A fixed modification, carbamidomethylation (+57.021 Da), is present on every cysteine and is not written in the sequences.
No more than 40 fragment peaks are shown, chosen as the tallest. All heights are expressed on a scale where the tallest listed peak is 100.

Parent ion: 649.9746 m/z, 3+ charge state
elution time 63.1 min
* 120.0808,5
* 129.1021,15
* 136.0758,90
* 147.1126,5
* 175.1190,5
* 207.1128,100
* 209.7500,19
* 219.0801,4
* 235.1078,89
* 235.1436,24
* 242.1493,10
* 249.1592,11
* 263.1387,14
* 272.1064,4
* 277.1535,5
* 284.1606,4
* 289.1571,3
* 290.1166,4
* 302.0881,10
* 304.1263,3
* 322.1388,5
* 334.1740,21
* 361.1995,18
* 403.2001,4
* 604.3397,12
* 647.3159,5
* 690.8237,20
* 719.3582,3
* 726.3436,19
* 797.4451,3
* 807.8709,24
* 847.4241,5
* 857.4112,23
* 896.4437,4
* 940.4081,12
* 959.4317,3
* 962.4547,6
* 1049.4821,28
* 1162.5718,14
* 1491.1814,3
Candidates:
1. AYVYASMLSDQDTNNKK [secure]
Modifications: none; Elemental formula: C83H130N22O30S; Calculated monoisotopic mass: 1946.9044 Da; Matched intensity: 83%; Backbone bonds with an ion: 12 of 16; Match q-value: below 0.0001; Protein's organism: Liquorilactobacillus hordei; Neutral mass: 1946.902 Da
Fragment annotation:
207.1128: a2
136.0758: Imm-Y
235.1078: b2
1049.4821: y9
807.8709: y14++
235.1436: internal YV-CO
857.4112: y15++
334.1740: b3
690.8237: y12++
726.3436: y13++
129.1021: y1-H2O
1162.5718: y10
263.1387: internal YV
604.3397: y5
962.4547: y8
847.4241: y7
147.1126: y1
647.3159: y11++
322.1388: internal YAS
403.2001: internal ASML
290.1166: internal ASM
272.1064: internal ASM-H2O
219.0801: internal SM
304.1263: internal YAS-H2O
719.3582: y6

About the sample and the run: The sample: organism: Liquorilactobacillus hordei; strain: TMW 1.1822; material: whole culture cells; treatment: none (single culture); time: 10 hour; medium: water kefir medium. Enzymatic digestion was performed using trypsin. The measurements used Q Exactive HF as the mass spectrometer and HCD for fragmentation.